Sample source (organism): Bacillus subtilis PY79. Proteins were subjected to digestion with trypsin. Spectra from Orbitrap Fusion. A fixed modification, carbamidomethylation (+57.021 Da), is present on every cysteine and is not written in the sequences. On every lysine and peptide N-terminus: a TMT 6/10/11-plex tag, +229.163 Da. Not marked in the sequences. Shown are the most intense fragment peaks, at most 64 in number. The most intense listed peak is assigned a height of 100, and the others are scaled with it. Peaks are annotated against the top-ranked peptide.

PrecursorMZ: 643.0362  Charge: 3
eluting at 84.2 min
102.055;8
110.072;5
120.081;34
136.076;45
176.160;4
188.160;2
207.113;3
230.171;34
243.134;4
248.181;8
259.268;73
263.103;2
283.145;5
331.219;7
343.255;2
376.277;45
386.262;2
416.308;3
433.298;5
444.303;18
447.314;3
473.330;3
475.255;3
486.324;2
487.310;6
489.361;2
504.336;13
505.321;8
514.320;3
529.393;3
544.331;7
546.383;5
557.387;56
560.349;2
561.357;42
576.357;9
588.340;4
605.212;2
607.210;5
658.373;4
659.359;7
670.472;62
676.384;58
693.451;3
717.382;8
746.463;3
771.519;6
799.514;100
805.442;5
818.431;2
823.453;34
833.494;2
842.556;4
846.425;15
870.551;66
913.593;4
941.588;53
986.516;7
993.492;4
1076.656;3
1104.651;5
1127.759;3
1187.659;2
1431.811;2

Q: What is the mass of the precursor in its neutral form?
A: The m/z less the proton mass (1.00728), all multiplied by 3, is 1926.087 Da.

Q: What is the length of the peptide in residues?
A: A total of 13 residues.

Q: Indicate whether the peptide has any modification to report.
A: Yes, as follows: deamidation on N10.

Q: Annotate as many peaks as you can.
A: y1 +K 376.28 | y2 +Q 504.34 | y3 +G 561.36 | y4 +N(deam) 676.38 | y5 +F 823.45 | y6 +Y 986.52 | b1 +T 331.22 | b2 +I 444.30 | b3 +L 557.39 | b4 +L 670.47 | b5 +E 799.51 | b6 +A 870.55 | b7 +A 941.59 | b8 +Y 1104.65 | y2-H2O 486.32 | y2-NH3 487.31 | y3-NH3 544.33 | y4-H2O 658.37 | y4-NH3 659.36 | a2 416.31 | a3 529.39 | a5 771.52 | a6 842.56 | a7 913.59 | a8 1076.66 | LE internal 243.13 | FN(deam) internal 263.10 | imm E 102.06 | imm F 120.08 | imm Y 136.08 | cleaved tag 230.17

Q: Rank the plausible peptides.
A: TILLEAAYFN(deam)GQK (almost certain)